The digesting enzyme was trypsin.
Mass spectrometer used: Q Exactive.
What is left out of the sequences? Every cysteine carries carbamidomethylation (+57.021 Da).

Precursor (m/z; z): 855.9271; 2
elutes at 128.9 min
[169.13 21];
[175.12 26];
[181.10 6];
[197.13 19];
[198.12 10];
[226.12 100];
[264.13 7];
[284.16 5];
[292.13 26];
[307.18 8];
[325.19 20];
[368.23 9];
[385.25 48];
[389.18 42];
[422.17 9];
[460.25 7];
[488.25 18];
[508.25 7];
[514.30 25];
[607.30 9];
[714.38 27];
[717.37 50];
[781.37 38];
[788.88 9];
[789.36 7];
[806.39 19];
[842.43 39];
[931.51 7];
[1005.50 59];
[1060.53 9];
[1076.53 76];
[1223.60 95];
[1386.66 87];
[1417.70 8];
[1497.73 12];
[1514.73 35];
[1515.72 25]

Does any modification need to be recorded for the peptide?
No reportable modification.

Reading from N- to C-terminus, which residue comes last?
Arginine, symbol R.

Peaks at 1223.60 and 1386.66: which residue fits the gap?
The observed gap, 163.06, agrees with the residue mass of tyrosine (Y), 163.06.

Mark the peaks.
y1: 175.12
y3: 385.25
y4: 514.30
y6: 714.38
y7: 842.43
y8: 1005.50
y9: 1076.53
y10: 1223.60
y11: 1386.66
y12: 1514.73
y13++: 806.39
b2: 197.13
b3: 325.19
b4: 488.25
y3-NH3: 368.23
b3-H2O: 307.18
a2: 169.13
a4: 460.25
int(PQ-CO): 198.12
int(PQ): 226.12
int(QY-CO): 264.13
int(QY): 292.13
int(PQY): 389.18

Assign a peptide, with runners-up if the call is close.
- VPQYFAYQAEEPLR, 99%